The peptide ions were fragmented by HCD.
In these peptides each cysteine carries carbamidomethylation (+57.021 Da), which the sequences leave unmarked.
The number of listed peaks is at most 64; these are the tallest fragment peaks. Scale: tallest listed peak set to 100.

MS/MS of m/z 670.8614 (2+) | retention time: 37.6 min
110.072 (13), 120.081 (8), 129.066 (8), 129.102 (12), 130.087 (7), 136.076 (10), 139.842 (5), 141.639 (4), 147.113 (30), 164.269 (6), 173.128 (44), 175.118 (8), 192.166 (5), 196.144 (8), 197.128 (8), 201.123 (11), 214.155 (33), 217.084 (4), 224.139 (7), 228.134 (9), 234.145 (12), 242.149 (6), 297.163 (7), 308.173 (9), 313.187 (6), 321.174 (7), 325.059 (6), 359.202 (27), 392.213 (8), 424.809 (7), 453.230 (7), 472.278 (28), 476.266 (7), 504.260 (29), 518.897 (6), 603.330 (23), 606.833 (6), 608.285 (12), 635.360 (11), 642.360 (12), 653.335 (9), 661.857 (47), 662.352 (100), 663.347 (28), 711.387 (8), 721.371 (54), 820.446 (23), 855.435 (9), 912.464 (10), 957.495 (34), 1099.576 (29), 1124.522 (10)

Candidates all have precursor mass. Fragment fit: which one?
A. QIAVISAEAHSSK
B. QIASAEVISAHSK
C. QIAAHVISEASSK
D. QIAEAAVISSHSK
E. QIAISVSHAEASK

The answer is C, QIAAHVISEASSK.

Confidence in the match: almost certain
Peaks accounted for: 110.072 (immonium H), 129.102 (y1-H2O), 130.087 (y1-NH3), 147.113 (y1), 173.128 (internal IS-CO), 201.123 (internal IS), 214.155 (a2), 217.084 (internal SE), 224.139 (b2-H2O), 234.145 (y2), 242.149 (b2), 308.173 (internal AHV), 313.187 (b3), 321.174 (y3), 392.213 (y4), 504.260 (b5-NH3), 603.330 (b6-NH3), 606.833 (y12^2), 608.285 (y6), 661.857 (prec-H2O^2), 662.352 (prec-NH3^2), 721.371 (y7), 820.446 (y8), 957.495 (y9), 1099.576 (y11)